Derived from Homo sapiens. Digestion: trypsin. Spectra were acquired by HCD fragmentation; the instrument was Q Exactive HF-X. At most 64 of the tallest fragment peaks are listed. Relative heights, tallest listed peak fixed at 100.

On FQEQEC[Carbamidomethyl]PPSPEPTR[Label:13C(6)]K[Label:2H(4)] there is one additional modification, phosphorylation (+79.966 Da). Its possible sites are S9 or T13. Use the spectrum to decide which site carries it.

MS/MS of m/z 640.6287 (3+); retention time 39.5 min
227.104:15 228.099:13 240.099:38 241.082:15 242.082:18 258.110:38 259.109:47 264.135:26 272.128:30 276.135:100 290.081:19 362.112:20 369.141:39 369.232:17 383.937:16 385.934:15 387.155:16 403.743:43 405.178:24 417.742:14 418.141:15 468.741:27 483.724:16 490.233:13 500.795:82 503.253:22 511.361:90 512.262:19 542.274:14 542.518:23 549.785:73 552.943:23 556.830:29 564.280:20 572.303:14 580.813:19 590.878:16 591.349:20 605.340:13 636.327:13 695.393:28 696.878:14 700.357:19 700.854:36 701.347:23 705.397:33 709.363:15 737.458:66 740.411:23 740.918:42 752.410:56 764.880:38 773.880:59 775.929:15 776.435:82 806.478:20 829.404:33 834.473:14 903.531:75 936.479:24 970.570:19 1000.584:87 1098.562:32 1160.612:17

Site assignment: S9 (FQEQEC[Carbamidomethyl]PPS[Phospho]PEPTR[Label:13C(6)]K[Label:2H(4)]). A modification at S9 accounts for y6^2 at 369.232, y4 at 511.361 and y6 at 737.458, whereas one at T13 does not.

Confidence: very strong
Ions assigned:
int. PE	227.10
int. QE-18	240.10
int. QE	258.11
b2-17	259.11
b2	276.14
int. EC[Carbamidomethyl]	290.08
int. PPS[Phospho]	362.11
int. EQE-18	369.14
y6^2	369.23
int. EQE	387.16
y7-98^2	403.74
b3	405.18
int. QEC[Carbamidomethyl]	418.14
y9-98^2	500.80
y4	511.36
y9^2	549.79
y10-98^2	580.81
y12-98^2	709.36
y6	737.46
y13-98^2	773.88
y7-98	806.48
y8-98	903.53
y9-98	1000.58
y9	1098.56
y10-98	1160.61